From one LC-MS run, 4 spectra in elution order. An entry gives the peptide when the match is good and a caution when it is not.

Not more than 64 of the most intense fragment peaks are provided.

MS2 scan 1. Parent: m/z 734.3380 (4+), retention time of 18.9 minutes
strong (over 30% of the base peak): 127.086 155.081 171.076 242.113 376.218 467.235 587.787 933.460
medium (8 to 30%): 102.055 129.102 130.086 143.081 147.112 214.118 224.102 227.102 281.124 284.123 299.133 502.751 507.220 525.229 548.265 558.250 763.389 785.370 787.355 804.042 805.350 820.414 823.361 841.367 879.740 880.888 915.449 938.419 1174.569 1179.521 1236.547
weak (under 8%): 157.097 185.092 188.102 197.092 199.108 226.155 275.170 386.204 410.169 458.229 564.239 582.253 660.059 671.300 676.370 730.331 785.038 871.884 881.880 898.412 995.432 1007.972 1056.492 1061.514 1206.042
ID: GPSGPQGP(+15.99)GGP(+15.99)P(+15.99)GPKGNSGEP(+15.99)GAP(+15.99)GSKGDTGAK, speculative, 30% / GPSGPQGP(+15.99)GGPP(+15.99)GP(+15.99)KGNSGEP(+15.99)GAP(+15.99)GSKGDTGAK, speculative, 30% / other, tentative, 40%
The doubt is over which residue is modified.
Fragment matches under the best match: 102.06 Imm-E | 127.09 a2 | 129.10 y1-18 | 130.09 y1-17 | 143.08 int(GP(+15.99)-28) | 147.11 y1 | 155.08 b2 | 157.10 int(PS-28) | 171.08 int(GP(+15.99)) | 185.09 int(PS) | 199.11 int(P(+15.99)P(+15.99)-28) | 214.12 a3 | 224.10 b3-18 | 226.16 int(PK) | 227.10 int(P(+15.99)P(+15.99)) | 242.11 b3 | 275.17 y3 | 281.12 b4-18 | 284.12 int(GP(+15.99)P(+15.99)) | 299.13 b4 | 376.22 y4 | 386.20 int(P(+15.99)GSK) | 458.23 y10-18^2 | 467.24 y10^2 | 502.75 y11^2 | 507.22 b6-17 | 548.27 y6 | 558.25 int(P(+15.99)GSKGD) | 564.24 b7-17 | 587.79 y13^2 | 763.39 y8 | 785.37 y26^3 | 820.41 y9 | 871.88 b20-18^2 | 880.89 b20^2 | 898.41 y30^3 | 915.45 y10-18 | 933.46 y10 | 1061.51 y12 | 1174.57 y13 | 1206.04 y27^2

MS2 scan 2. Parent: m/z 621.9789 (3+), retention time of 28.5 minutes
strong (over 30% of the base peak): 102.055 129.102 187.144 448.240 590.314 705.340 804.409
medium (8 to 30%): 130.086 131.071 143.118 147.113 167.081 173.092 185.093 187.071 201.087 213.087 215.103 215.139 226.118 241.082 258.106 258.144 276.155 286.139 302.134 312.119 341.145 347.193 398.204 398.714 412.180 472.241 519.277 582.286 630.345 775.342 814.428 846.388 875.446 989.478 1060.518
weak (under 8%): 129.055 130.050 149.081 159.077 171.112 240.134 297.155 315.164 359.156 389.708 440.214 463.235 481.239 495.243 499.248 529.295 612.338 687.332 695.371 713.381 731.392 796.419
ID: TLKGETTT(+27.99)EAVDAATAEK, fair, 70% / other, speculative, 30%
Fragment matches: 102.06 Imm-E | 129.10 y1-18 | 130.09 y1-17 | 143.12 int(AV-28) | 147.11 y1 | 159.08 int(GE-28) | 171.11 int(AV) | 173.09 int(AT) | 187.07 int(GE) | 187.14 a2 | 201.09 int(EA) | 215.10 int(VD) | 215.14 b2 | 258.11 int(DAA) | 258.14 y2-18 | 276.16 y2 | 286.14 int(AVD) | 297.16 int(KGE-18) | 302.13 int(TAE) | 315.16 int(KGE) | 347.19 y3 | 359.16 int(DAAT) | 448.24 y4 | 495.24 b9^2 | 519.28 y5 | 529.30 b5 | 590.31 y6 | 612.34 b6-18 | 630.35 b6 | 687.33 y7-18 | 705.34 y7 | 713.38 b7-18 | 731.39 b7 | 804.41 y8 | 875.45 y9 | 989.48 b9 | 1060.52 b10

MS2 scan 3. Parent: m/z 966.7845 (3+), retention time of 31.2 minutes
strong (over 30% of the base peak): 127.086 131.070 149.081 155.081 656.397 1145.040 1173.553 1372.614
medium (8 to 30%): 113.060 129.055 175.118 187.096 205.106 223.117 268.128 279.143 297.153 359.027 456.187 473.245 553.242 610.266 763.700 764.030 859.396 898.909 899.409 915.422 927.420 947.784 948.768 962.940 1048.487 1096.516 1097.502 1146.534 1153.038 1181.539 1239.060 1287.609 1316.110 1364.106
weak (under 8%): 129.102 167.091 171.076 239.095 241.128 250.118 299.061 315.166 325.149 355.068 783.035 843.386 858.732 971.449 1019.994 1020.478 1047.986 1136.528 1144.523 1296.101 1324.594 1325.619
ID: GPP(+15.99)GPMGPPGLAGPP(+15.99)GESGREGAP(+15.99)GAEGSPGR, speculative, 35% / other, fair, 65%
Fragment matches: 127.09 a2 | 155.08 b2 | 171.08 int(P(+15.99)G) | 175.12 y1 | 250.12 b3-18 | 268.13 b3 | 297.15 a4 | 325.15 b4 | 456.19 int(P(+15.99)GPMG) | 473.25 y5 | 553.24 b6 | 610.27 b7 | 843.39 y9 | 898.91 y19^2 | 899.41 y19^2 13C | 915.42 y30^3 | 927.42 y20^2 | 962.94 y21^2 | 971.45 y11 | 1047.99 y23^2 | 1048.49 y23^2 13C | 1096.52 y24^2 | 1136.53 y25-17^2 | 1145.04 y25^2 | 1173.55 y26^2 | 1287.61 y28^2 | 1316.11 y29^2

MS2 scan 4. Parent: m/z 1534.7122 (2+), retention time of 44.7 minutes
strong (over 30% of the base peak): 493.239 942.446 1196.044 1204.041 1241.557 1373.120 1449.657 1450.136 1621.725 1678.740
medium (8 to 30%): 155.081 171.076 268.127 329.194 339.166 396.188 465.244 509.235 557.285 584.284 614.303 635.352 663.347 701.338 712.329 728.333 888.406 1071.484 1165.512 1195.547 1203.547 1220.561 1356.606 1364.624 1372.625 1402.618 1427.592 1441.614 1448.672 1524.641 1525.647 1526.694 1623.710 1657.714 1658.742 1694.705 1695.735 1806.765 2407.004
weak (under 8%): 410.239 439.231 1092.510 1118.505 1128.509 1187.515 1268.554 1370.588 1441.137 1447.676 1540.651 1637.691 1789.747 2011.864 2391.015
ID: GLP(+15.99)GPPGAP(+15.99)GPQGFQGPPGEP(+15.99)GEP(+15.99)GASGPMGPR, speculative, 20% / GLPGPP(+15.99)GAP(+15.99)GPQGFQGPPGEP(+15.99)GEP(+15.99)GASGPMGPR, speculative, 15% / other, fair, 65%
The doubt is over which residue is modified.
Fragment matches under the best match: 268.13 int(P(+15.99)GP) | 329.19 y3 | 339.17 int(PGAP(+15.99)) | 396.19 int(P(+15.99)GPQ) | 493.24 int(P(+15.99)GPPGA) | 557.29 y5 | 614.30 y6 | 635.35 a8 | 663.35 b8 | 701.34 y7 | 942.45 y10 | 1071.48 y11 | 1118.51 y23^2 | 1128.51 y12 | 1203.55 y25^2 | 1204.04 y25^2 13C | 1241.56 y13 | 1364.62 y29^2 | 1370.59 y14 | 1441.14 y31-17^2 | 1449.66 y31^2 | 1621.73 y17 | 1678.74 y18

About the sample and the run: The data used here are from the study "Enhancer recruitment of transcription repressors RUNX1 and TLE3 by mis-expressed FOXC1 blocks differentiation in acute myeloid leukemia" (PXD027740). Species of origin: Homo sapiens. Cells double crosslinked (DSG, formaldehyde), nuclear lysate sonicated, immunoprecipitated with FOXC1 or IgG on Protein G Dynabeads, on-bead trypsin digestion, C18 cleanup; Dionex UltiMate 3000 nanoLC with Q Exactive, full MS 70K, HCD MS2 35K; SequestHT search. Recorded for this sample: strain: Fujioka; material: cultured cells, crosslinked nuclear lysate; clinical group: acute myeloid leukemia; treatment: IgG isotype control pull-down; extract: RIME immunoprecipitate. Digestion of the proteins employed trypsin. How were the spectra acquired? On Q Exactive, using HCD.